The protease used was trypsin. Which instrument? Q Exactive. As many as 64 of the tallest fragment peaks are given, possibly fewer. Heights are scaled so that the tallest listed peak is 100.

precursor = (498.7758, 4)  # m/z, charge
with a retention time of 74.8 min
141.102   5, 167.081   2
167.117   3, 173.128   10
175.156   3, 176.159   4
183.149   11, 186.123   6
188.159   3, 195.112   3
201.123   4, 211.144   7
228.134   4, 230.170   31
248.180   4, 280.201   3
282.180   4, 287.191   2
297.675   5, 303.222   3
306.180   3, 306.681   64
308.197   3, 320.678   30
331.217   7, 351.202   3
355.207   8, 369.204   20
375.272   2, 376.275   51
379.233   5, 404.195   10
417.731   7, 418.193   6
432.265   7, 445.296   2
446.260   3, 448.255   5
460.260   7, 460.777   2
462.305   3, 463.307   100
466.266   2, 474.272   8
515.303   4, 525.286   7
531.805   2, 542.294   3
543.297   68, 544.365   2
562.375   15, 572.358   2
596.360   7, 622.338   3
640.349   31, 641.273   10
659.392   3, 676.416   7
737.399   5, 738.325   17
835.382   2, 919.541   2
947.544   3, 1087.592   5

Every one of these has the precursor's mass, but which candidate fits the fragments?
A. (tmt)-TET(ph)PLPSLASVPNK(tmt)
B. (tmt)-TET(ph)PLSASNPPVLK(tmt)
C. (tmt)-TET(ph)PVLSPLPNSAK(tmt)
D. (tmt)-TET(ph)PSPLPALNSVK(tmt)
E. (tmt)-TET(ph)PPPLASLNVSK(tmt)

Chosen: E ((tmt)-TET(ph)PPPLASLNVSK(tmt)). A count of matched b and y ions gives 6 for A, 6 for B, 6 for C, 7 for D and 9 for E.

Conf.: 99%
Ion assignments: 167.117 is int(PP-CO), 173.128 is int(SL-CO), 183.149 is int(PL-CO), 195.112 is int(PP), 201.123 is int(SL), 211.144 is int(PL), 228.134 is int(LN), 230.170 is whole tag, 282.180 is int(PLA), 303.222 is a1, 308.197 is int(PPL), 331.217 is b1, 376.275 is y1, 379.233 is int(PPLA), 432.265 is a2, 445.296 is y2-H2O, 460.260 is b2, 463.307 is y2, 466.266 is int(PPLAS), 543.297 is b3-H3PO4, 544.365 is y3-H2O, 562.375 is y3, 640.349 is b4-H3PO4, 641.273 is b3, 659.392 is y4-NH3, 676.416 is y4, 737.399 is b5-H3PO4, 738.325 is b4, 835.382 is b5, 947.544 is b7-H3PO4